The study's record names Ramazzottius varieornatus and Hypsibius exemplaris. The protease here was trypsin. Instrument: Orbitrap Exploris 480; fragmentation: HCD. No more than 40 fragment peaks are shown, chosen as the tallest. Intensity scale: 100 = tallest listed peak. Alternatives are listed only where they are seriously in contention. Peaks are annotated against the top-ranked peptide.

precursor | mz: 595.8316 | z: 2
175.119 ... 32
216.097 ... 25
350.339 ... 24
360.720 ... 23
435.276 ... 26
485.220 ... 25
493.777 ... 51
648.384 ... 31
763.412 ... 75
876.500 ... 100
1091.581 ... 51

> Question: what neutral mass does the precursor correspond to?
By the relation M = (m/z − 1.00728) × 2, M is 1189.649 Da.

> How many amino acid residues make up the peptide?
Residues: 10.

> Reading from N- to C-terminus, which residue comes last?
Arginine, R.

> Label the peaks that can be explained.
y_1: 175.119
int. SQ: 216.097
y_3: 435.276
y_8-H2O(2+): 493.777
y_5: 648.384
y_6: 763.412
y_7: 876.500
y_9: 1091.581

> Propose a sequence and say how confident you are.
VSQLDNVFIR, 99%

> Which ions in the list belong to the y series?
y1, y3, y5, y6, y7 and y9.

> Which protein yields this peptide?
Small nuclear ribonucleoprotein Sm D3 (RvY_13697-1, A0A1D1VNU2, Ramazzottius varieornatus), residues 55 to 64; number of other genes with the same peptide: 1.